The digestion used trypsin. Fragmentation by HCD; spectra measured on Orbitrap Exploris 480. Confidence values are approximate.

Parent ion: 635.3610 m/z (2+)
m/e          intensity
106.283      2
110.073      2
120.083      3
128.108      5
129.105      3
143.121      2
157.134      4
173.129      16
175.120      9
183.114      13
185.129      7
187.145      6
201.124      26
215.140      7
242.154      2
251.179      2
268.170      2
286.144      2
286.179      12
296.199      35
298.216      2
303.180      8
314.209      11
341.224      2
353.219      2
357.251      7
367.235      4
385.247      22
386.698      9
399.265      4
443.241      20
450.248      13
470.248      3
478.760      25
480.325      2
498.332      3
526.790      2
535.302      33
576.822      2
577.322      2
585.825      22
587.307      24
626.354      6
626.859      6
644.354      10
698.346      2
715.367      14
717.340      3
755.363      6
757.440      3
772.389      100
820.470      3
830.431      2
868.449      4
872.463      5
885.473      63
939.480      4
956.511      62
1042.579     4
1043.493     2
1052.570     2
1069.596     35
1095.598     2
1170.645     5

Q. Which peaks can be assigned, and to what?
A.
- 175.12: y1
- 303.18: y2
- 450.25: y3
- 587.31: y4
- 715.37: y5
- 772.39: y6
- 386.70: y6++
- 885.47: y7
- 443.24: y7++
- 956.51: y8
- 478.76: y8++
- 1069.60: y9
- 535.30: y9++
- 1170.65: y10
- 585.83: y10++
- 201.12: b2
- 314.21: b3
- 385.25: b4
- 498.33: b5
- 820.47: b8
- 1095.60: b10
- 698.35: y5-NH3
- 755.36: y6-NH3
- 868.45: y7-NH3
- 939.48: y8-NH3
- 470.25: y8-NH3++
- 1052.57: y9-NH3
- 526.79: y9-NH3++
- 576.82: y10-H2O++
- 183.11: b2-H2O
- 296.20: b3-H2O
- 367.24: b4-H2O
- 480.33: b5-H2O
- 173.13: a2
- 357.25: a4
- 626.35: p-H2O++
- 157.13: int(LA-CO)
- 185.13: int(LA)
- 187.15: int(TL-CO)
- 215.14: int(TL)
- 242.15: int(ALG)
- 268.17: int(TLA-H2O)
- 286.18: int(TLA)
- 298.22: int(LAL)
- 399.27: int(TLAL)
- 110.07: H immonium
- 120.08: F immonium
- 577.32: y10-H2O++ 13C
- 626.86: p-H2O++ 13C

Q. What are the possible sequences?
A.
1. VTLALGQHFQR | 99%